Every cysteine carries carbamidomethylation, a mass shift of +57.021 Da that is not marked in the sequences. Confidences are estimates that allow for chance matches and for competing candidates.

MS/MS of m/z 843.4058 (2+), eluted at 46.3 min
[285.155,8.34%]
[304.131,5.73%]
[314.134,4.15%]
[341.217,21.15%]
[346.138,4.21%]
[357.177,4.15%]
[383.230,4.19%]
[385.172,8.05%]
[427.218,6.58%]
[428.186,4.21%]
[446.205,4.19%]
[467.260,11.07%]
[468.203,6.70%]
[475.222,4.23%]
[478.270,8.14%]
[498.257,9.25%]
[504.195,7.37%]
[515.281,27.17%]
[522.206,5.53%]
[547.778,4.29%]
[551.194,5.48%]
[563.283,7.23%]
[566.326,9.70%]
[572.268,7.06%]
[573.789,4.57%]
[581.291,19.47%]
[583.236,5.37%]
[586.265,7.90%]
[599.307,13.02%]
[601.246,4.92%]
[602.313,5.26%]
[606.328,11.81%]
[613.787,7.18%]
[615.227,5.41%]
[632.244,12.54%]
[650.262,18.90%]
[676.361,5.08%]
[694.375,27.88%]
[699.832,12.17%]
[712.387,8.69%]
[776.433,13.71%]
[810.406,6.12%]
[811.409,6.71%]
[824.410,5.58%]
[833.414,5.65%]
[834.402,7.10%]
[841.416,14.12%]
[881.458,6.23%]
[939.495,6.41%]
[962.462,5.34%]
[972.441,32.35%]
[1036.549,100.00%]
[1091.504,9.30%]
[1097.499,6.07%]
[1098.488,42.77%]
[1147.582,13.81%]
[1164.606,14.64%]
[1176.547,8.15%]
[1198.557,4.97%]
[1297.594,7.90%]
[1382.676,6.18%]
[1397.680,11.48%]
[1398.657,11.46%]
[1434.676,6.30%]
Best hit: VGM[Oxidation]SMQPYGIQSMLK - 75% / VGMSM[Oxidation]QPYGIQSMLK - 25%
These differ only in where the modification sits.
Source protein: T-complex protein 1 subunit theta (CCT8, Q94K05); Location: 2-16; Species: Arabidopsis thaliana; Observed mass: 1684.797 Da
Peak assignments, taking the likeliest candidate:
| m/z | ion |
|---|---|
| 478.270 | y4 |
| 606.328 | y5 |
| 776.433 | y7 |
| 939.495 | y8 |
| 1036.549 | y9 |
| 1164.606 | y10 |
| 1382.676 | y12 |
| 304.131 | b3 |
| 522.206 | b5 |
| 650.262 | b6 |
| 1147.582 | y10-NH3 |
| 504.195 | b5-H2O |
| 586.265 | b6-CH4SO |
| 811.409 | p-CH4SO^2 |
| 834.402 | p-H2O^2 |
| 446.205 | internal QPYG |

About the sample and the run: Sample origin: Arabidopsis thaliana. Digestion of the proteins employed trypsin. Instrument of acquisition: maXis.